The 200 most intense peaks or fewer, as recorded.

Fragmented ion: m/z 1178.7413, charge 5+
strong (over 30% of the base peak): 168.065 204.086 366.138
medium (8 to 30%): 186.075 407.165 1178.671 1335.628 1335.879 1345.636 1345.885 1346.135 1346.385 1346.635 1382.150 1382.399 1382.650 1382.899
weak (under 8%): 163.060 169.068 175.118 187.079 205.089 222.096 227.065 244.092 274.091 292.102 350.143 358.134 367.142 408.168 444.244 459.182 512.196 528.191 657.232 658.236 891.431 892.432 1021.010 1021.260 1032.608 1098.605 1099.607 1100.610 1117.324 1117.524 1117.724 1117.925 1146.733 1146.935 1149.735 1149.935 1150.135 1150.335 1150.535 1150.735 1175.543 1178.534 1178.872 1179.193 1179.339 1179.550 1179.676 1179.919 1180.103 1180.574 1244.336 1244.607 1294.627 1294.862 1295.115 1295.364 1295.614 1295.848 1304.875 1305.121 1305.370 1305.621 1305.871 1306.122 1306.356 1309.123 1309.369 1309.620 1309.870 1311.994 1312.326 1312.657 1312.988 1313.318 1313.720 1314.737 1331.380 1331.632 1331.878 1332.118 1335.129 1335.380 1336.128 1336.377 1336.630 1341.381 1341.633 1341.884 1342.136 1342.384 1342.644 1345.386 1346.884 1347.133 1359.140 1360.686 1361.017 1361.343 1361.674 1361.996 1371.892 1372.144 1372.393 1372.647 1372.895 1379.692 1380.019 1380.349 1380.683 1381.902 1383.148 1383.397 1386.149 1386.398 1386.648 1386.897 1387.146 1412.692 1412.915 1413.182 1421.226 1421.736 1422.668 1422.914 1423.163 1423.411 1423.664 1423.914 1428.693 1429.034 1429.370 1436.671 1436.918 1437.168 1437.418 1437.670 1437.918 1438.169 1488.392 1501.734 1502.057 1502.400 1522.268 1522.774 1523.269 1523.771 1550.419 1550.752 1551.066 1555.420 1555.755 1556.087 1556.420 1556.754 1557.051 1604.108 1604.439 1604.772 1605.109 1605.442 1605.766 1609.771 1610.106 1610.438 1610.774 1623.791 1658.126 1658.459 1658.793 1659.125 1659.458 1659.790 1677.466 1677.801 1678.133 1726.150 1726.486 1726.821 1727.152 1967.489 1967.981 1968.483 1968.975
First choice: DQNTPVVHPPPTPGSC[+57.0215]GHGGVVNISKPSVVQLNWR with an N-glycan of about 2159 Da, composition not settled
Est. probability: 90%
Peak identities: 168.07 ox HexNAc-2H2O; 169.07 ox HexNAc-2H2O iso1; 175.12 y1; 186.08 ox HexNAc-H2O; 187.08 ox HexNAc-H2O iso1; 204.09 ox HexNAc; 205.09 ox HexNAc iso1; 227.07 b2-NH3; 244.09 b2; 358.13 b3; 366.14 ox HexHexNAc; 367.14 ox HexHexNAc iso1; 459.18 b4; 512.20 ox HexHexNAcFuc; 528.19 ox Hex2HexNAc; 891.43 b8; 892.43 b8 iso1; 1098.61 y9; 1099.61 y9 iso1; 1100.61 y9 iso2; 1311.99 Y1+++; 1312.33 Y1+++ iso1; 1312.66 Y1+++ iso2; 1312.99 Y1+++ iso3; 1313.72 y11; 1360.69 Y1+Fuc+++; 1361.02 Y1+Fuc+++ iso1; 1361.34 Y1+Fuc+++ iso2; 1361.67 Y1+Fuc+++ iso3; 1379.69 Y2+++; 1380.02 Y2+++ iso1; 1380.35 Y2+++ iso2; 1380.68 Y2+++ iso3; 1967.49 Y1++; 1967.98 Y1++ iso1; 1968.48 Y1++ iso2; 1968.98 Y1++ iso3

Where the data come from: Peptides were generated by digestion with trypsin. The fragments were produced by HCD.